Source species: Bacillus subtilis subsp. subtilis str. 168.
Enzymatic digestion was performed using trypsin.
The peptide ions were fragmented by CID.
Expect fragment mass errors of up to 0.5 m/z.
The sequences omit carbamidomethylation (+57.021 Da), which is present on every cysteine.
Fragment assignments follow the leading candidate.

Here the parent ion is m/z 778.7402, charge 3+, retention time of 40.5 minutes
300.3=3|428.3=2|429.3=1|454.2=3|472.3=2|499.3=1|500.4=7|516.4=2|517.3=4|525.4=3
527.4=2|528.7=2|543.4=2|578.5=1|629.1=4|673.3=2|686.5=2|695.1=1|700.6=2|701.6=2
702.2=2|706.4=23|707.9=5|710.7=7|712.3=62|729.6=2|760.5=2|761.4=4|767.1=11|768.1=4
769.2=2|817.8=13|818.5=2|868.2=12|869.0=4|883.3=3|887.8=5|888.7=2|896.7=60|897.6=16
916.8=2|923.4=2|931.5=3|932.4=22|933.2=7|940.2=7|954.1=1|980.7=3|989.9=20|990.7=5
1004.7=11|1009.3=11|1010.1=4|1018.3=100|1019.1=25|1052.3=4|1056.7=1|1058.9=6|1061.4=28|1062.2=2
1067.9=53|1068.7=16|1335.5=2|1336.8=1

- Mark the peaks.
  428.3	y4
527.4	y5 +V
500.4	y9²⁺
629.1	y12²⁺ +TVG
817.8	y15²⁺ +TLY
868.2	y16²⁺ +T
896.7	y17²⁺ +G
932.4	y18²⁺ +A
989.9	y19²⁺ +D
1018.3	y20²⁺ +G
1067.9	y21²⁺ +V
300.3	b3 +SLV
472.3	b5 +GD
980.7	y19-H2O²⁺
1009.3	y20-H2O²⁺
454.2	b5-H2O
525.4	b6-H2O
706.4	y21-H2O³⁺ or y21-NH3³⁺
712.3	b15²⁺ or y21³⁺
767.1	y14²⁺ or b16-H2O²⁺

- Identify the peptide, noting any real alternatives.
  1) SLVGDAGTTLYTVGSQKEVPGVR: 0.99